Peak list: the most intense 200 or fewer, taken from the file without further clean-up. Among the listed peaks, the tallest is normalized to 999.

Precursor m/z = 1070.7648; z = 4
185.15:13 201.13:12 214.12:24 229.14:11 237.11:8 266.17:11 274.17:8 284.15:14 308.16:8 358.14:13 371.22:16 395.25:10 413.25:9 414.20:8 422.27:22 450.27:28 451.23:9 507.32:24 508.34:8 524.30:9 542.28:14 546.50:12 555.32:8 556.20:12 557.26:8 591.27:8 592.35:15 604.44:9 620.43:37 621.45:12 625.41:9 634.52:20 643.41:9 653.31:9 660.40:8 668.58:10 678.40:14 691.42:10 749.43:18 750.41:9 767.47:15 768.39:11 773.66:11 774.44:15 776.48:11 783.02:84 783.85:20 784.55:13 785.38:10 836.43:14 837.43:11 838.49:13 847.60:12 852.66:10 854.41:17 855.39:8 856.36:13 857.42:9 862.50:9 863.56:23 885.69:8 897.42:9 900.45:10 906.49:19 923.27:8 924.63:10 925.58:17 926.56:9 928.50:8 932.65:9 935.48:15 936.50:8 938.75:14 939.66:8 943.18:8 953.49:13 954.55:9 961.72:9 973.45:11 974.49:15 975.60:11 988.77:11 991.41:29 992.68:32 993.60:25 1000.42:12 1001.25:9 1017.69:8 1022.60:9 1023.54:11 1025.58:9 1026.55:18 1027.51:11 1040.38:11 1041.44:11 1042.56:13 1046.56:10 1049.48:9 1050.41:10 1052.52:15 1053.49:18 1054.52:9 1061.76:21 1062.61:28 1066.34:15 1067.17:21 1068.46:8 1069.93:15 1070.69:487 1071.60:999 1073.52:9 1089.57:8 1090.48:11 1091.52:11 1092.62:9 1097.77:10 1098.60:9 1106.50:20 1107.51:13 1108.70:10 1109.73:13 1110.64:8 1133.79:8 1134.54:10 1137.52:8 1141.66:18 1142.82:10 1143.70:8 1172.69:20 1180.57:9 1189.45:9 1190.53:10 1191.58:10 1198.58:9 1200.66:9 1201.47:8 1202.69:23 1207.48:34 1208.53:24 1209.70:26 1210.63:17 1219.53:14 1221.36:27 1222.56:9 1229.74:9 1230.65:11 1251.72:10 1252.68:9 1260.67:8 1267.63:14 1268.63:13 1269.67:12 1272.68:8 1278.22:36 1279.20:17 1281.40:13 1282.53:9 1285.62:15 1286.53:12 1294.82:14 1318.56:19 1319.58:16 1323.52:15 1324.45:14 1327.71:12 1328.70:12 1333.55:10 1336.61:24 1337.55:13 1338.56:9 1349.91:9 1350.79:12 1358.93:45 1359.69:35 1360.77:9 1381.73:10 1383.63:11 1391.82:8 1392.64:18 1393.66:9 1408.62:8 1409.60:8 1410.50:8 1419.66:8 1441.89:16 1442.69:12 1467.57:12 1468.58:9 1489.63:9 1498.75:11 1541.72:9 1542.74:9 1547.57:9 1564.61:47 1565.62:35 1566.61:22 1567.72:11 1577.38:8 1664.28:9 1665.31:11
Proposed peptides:
- VNVHGIFSVSSASLVEVHK(+8.01)SEENEEPMETDQNAK(+8.01)EEEK(+8.01) [near certain, 99%]
Chemical formula: C161[13C]18H283N43[15N]6O69S; Theoretical neutral mass: 4279.0289 Da; Error: +0.3 ppm; Bond coverage: 27 of 37; Source protein: Heat shock 70 kDa protein 4 (HSPA4, P34932); Residues: 484-521; Stretches of unproven order: V1-N2, V3-H4, V15-E16, S20-E22, Q31-A33, E37-K38
What each peak is: 214.12 b2; 284.15 y2; 413.25 y3; 450.27 b4; 451.23 b4 13C; 507.32 b5; 508.34 b5 13C; 542.28 y4; 620.43 b6; 621.45 b6 13C; 678.40 y5; 767.47 b7; 783.02 y13++; 854.41 b8; 855.39 b8 13C; 953.49 b9; 954.55 b9 13C; 991.41 y8; 1106.50 y9; 1107.51 y9 13C; 1141.66 y19++; 1172.69 b22++; 1198.58 b12; 1207.48 y10; 1208.53 y10 13C; 1209.70 y20++; 1229.74 b23++; 1278.22 y21++; 1285.62 b13; 1286.53 b13 13C; 1327.71 y22++; 1336.61 y11; 1337.55 y11 13C; 1358.93 b25++; 1441.89 y24++; 1467.57 y12; 1468.58 y12 13C; 1541.72 y26++; 1564.61 y13; 1565.62 y13 13C; 1577.38 y27++; 1664.28 y29++

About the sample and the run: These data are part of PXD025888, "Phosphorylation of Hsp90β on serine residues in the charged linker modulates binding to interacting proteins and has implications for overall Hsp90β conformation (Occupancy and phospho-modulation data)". This sample is of Homo sapiens origin. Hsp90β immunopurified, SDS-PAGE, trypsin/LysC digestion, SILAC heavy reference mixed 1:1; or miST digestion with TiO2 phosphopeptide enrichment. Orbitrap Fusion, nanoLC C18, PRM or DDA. What were the spectra measured on? Orbitrap Fusion. The fragment scans are low resolution (about ±0.5 m/z).